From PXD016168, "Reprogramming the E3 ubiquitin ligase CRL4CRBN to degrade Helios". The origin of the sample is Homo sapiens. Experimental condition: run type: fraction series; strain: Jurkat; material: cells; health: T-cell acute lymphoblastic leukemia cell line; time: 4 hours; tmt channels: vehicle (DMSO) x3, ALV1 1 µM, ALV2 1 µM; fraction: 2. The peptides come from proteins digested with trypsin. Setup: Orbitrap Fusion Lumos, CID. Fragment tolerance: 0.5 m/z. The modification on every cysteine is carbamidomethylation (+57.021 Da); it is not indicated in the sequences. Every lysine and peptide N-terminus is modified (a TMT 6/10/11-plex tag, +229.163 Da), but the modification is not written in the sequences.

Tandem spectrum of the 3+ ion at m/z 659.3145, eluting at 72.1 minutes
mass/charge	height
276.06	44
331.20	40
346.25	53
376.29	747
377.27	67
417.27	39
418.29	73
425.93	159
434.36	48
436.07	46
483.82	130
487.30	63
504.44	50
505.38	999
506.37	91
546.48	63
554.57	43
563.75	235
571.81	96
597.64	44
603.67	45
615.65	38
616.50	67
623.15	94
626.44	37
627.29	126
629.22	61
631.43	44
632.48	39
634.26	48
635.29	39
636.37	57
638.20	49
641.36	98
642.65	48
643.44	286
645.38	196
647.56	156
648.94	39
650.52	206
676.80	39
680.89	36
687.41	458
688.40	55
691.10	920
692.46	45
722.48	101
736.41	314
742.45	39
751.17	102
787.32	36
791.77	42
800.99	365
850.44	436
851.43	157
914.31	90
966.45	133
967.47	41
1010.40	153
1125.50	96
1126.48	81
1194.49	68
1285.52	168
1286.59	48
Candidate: TSPTAYCDCWEK (confidence 99%)
Mods: only the fixed ones | Elemental formula: C80[13C]8H132N18[15N]2O27S2 | Calculated mass: 1974.9221 Da | Precursor error: -0.2 ppm | Matched intensity: 64% | Bonds covered: 10 of 11 | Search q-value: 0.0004 | Protein: E3 ubiquitin-protein ligase UBR5 (UBR5, O95071) | Position in protein: 1226-1237 | Measured neutral mass: 1974.922 Da | Order not shown by the fragments: P3-T4
Fragment matches: 376.29 -> y1; 505.38 -> y2; 346.25 -> y3^2; 851.43 -> y4; 966.45 -> y5; 483.82 -> y5^2; 645.38 -> y7^2; 680.89 -> y8^2; 331.20 -> b1; 418.29 -> b2; 687.41 -> b5; 850.44 -> b6; 425.93 -> b6^2; 1010.40 -> b7; 1125.50 -> b8; 1285.52 -> b9; 643.44 -> b9^2; 736.41 -> b10^2; 800.99 -> b11^2; 722.48 -> y9-18^2; 634.26 -> b9-18^2; 791.77 -> b11-18^2; 563.75 -> y6^2 or b8^2; 377.27 -> y1 iso1; 506.37 -> y2 iso1; 688.40 -> b5 iso1; 967.47 -> y5 iso1; 1286.59 -> b9 iso1